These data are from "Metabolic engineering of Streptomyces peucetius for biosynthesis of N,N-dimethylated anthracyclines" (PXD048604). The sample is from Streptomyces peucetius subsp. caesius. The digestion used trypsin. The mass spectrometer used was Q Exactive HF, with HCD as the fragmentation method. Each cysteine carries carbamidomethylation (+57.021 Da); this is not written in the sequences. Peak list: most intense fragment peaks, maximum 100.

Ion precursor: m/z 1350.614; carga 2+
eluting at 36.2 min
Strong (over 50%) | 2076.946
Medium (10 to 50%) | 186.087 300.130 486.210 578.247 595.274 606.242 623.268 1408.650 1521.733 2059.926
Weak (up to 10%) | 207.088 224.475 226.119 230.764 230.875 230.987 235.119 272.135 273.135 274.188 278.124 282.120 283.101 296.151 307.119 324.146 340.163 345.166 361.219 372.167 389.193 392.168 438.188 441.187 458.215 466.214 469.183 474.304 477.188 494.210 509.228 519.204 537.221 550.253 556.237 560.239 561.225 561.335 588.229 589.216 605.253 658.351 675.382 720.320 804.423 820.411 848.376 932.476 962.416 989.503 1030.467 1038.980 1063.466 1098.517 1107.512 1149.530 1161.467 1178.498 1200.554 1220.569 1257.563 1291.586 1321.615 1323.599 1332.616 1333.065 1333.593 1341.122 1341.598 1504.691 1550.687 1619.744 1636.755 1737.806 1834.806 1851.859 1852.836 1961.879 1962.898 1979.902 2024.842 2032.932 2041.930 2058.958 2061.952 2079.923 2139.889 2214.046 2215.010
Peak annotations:
274.19  y2
361.22  y3
474.30  y4
561.34  y5
675.38  y6
804.42  y7
932.48  y8
989.50  y9
1149.53  y10
1220.57  y11
1321.62  y12
1408.65  y13
1521.73  y14
1636.76  y15
1737.81  y16
1851.86  y17
1979.90  y18
2076.95  y19
1038.98  y19²⁺
2214.05  y20
1107.51  y20²⁺
1200.55  y21²⁺
1257.56  y22²⁺
186.09  b2
300.13  b3
486.21  b4
623.27  b5
720.32  b6
848.38  b7
962.42  b8
1063.47  b9
1178.50  b10
1291.59  b11
1550.69  b14
2024.84  b18
658.35  y6-NH3
1504.69  y14-NH3
1619.74  y15-NH3
1834.81  y17-NH3
1961.88  y18-H2O
1962.90  y18-NH3
2058.96  y19-H2O
2059.93  y19-NH3
1030.47  y19-NH3²⁺
1098.52  y20-H2O²⁺
282.12  b3-H2O
283.10  b3-NH3
469.18  b4-NH3
605.25  b5-H2O
606.24  b5-NH3
1161.47  b10-NH3
272.14  a3
458.22  a4
595.27  a5
1341.12  precursor-H2O²⁺
1341.60  precursor-NH3²⁺
226.12  int(PQ)
235.12  int(HP)
296.15  int(WH-CO)
324.15  int(WH)
340.16  int(PQN)
372.17  int(ANW)
438.19  int(NWH)
509.23  int(ANWH)
556.24  int(PQNTD)
Best match: NANWHPQNTDLSTACGQENSISVR selected as M+1 (good, 90%)
Monoisotopic mass: 2698.2154 Da | Bonds covered: 21 of 23 | Residues whose order the peaks leave open: N1-A2, V23-R24